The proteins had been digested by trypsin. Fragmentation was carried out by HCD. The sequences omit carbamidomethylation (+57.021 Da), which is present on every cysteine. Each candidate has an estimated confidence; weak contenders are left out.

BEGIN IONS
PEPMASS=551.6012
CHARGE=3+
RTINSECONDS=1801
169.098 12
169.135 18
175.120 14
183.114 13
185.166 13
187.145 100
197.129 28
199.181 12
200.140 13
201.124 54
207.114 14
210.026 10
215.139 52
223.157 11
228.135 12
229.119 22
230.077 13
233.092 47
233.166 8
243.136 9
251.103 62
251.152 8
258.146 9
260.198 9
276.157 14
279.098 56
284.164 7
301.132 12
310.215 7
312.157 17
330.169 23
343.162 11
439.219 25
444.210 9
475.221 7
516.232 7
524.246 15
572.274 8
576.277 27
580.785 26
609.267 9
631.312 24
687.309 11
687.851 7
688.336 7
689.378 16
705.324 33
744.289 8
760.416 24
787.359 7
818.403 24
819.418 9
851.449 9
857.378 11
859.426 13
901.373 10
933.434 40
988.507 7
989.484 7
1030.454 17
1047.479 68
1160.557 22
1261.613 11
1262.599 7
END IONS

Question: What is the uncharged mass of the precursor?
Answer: That works out to 1651.782 Da: (m/z − 1.00728) × 3.

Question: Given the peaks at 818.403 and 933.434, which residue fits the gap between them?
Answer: They sit 115.031 apart, and that matches aspartate (D) (residue mass 115.027).

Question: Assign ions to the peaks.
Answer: 187.145 (int LT-CO), 1047.479 (y8), 251.103 (a2), 279.098 (b2), 201.124 (int DL-CO), 215.139 (int LT), 933.434 (y7), 705.324 (y5), 197.129 (int LT-H2O), 576.277 (y4), 580.785 (y9(2+)), 439.219 (y3), 631.312 (y10(2+)), 818.403 (y6), 330.169 (int DLT), 229.119 (int DL), 1160.557 (y9), 1030.454 (y8-NH3), 312.157 (int DLT-H2O), 524.246 (y8(2+)), 276.157 (y2), 230.077 (int ND), 200.140 (int LN-CO), 301.132 (int HY), 228.135 (int LN), 1261.613 (y10), 343.162 (int LND), 687.309 (y5-H2O), 243.136 (int IE), 444.210 (int TLND), 258.146 (y2-H2O), 572.274 (y9-NH3(2+)), 687.851 (y11(2+)), 475.221 (b4-H2O)

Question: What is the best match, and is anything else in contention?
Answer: YDLTLNDIEHYEK [very high, 99%]

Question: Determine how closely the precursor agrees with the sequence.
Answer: Theory gives m/z 551.5983; the error is then +5.3 ppm.

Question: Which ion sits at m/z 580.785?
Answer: The m/z 580.785 peak is y9(2+), meaning the last 9 residues (LNDIEHYEK), charge 2+.

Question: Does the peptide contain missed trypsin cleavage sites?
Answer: No missed cleavages.

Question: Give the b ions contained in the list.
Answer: b2.